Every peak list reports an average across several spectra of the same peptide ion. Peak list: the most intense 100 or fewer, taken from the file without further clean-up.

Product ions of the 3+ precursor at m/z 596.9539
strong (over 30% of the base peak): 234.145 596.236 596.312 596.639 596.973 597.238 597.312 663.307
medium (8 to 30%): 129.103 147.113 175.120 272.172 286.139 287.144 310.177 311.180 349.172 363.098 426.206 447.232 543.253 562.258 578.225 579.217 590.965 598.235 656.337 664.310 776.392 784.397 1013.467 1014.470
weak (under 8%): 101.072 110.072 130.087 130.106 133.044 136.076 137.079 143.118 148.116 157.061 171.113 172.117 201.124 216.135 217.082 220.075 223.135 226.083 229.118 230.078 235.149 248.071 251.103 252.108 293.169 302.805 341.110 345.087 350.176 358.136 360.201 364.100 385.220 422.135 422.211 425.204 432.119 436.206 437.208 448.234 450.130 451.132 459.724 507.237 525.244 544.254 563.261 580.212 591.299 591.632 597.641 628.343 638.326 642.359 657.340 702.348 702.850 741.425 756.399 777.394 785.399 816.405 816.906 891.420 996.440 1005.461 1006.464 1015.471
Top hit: EREQLQNDITDSNAR (very strong)
Mods: none | Elemental formula: C70H117N25O30 | Monoisotopic mass: 1787.8398 Da | Intensity explained: 25% | Cleavages seen: 10 of 14
Interpreted peaks:
101.072,imm. Q
175.120,y1
358.136,internal QND
360.201,y3
447.232,y4
448.234,y4+i
507.237,b8^2
525.244,b4-H2O
543.253,b4
544.254,b4+i
562.258,y5
563.261,y5+i
628.343,a5
638.326,b5-H2O
656.337,b5
657.340,b5+i
663.307,y6
664.310,y6+i
756.399,a6
776.392,y7
777.394,y7+i
784.397,b6
785.399,b6+i
891.420,y8
996.440,b8-NH3
1005.461,y9
1006.464,y9+i
1013.467,b8
1014.470,b8+i
1015.471,b8+2i

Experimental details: The sample originates from Escherichia coli. Fragmentation was done with HCD.